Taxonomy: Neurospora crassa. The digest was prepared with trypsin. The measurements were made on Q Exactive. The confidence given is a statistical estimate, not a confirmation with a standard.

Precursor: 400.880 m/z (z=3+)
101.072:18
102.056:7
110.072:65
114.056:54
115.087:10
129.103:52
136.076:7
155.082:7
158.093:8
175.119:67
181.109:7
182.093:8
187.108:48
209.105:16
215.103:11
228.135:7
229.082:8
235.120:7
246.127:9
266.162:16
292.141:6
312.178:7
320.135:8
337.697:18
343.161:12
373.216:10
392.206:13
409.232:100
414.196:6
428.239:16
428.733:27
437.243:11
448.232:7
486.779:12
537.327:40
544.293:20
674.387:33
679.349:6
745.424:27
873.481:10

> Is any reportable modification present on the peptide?
Affirmative: acetylation on the N-terminus.

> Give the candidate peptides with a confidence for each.
#1 (ac)-ADVQAHKPHR	firm, 99%

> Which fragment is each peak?
* 409.23 = y_3+
* 175.12 = y_1+
* 110.07 = immonium H
* 114.06 = b_1+
* 187.11 = internal DV-CO
* 537.33 = y_4+
* 674.39 = y_5+
* 745.42 = y_6+
* 428.73 = y_7-NH3++
* 544.29 = y_9++
* 101.07 = immonium Q
* 337.70 = y_5++
* 266.16 = internal HK
* 209.11 = internal AH
* 392.21 = y_3-NH3+
* 486.78 = y_8++
* 343.16 = internal DVQ
* 215.10 = internal DV
* 437.24 = y_7++
* 373.22 = y_6++
* 873.48 = y_7+
* 229.08 = b_2+
* 158.09 = y_1-NH3+
* 228.14 = internal VQ
* 181.11 = internal AH-CO
* 235.12 = internal PH
* 312.18 = y_2+
* 414.20 = internal DVQA

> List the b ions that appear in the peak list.
b1 and b2.

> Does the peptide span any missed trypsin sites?
No site was missed.